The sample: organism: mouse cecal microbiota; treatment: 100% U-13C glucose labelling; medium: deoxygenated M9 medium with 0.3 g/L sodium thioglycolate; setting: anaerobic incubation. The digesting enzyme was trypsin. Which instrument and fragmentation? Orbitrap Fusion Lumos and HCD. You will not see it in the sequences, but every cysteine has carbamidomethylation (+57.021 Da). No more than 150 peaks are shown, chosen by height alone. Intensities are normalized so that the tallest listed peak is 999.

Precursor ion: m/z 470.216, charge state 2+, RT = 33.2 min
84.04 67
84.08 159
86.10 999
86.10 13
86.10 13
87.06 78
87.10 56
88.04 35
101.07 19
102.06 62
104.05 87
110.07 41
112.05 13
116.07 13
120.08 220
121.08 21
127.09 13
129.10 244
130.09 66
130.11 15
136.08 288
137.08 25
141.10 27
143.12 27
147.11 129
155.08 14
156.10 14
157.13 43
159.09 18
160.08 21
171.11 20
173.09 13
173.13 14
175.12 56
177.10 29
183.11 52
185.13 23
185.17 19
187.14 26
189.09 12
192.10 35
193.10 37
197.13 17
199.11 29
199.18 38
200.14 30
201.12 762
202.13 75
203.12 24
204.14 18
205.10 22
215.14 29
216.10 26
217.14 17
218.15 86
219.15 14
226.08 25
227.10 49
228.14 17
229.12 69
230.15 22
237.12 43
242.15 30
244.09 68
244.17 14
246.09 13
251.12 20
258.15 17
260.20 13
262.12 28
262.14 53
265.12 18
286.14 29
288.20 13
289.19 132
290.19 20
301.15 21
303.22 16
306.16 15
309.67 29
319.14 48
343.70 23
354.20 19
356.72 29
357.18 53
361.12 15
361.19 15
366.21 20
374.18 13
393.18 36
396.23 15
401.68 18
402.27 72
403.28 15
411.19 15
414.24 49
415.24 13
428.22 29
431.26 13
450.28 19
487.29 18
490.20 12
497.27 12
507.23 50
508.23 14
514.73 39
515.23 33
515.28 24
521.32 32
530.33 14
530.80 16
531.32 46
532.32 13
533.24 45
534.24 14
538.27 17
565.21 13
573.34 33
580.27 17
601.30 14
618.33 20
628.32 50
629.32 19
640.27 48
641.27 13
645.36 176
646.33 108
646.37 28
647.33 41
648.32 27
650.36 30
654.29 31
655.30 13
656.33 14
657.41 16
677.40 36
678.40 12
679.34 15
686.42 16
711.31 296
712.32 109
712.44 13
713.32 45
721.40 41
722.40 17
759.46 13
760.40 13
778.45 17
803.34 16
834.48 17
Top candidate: DLGFNMDK
Match confidence: 99%
Mods: none | Monoisotopic mass: 938.4168 Da | Cleavages seen: 6 of 7 | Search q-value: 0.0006 | Precursor neutral mass: 938.417 Da
Marked peaks:
147.11 → y1
262.14 → y2
393.18 → y3
507.23 → y4
654.29 → y5
711.31 → y6
229.12 → b2
286.14 → b3
129.10 → y1-H2O
130.09 → y1-NH3
490.20 → y4-NH3
88.04 → a1
201.12 → a2
258.15 → a3
143.12 → int LG-CO
171.11 → int LG
177.10 → int GF-CO
205.10 → int GF
246.09 → int NM
262.12 → int FN
319.14 → int GFN
361.12 → int NMD
84.08 → immonium K-NH3
86.10 → immonium L/I
87.06 → immonium N
104.05 → immonium M
120.08 → immonium F
121.08 → immonium F 13C
130.11 → y1-H2O 13C
202.13 → a2 13C
508.23 → y4 13C
655.30 → y5 13C
712.32 → y6 13C
713.32 → y6 13C2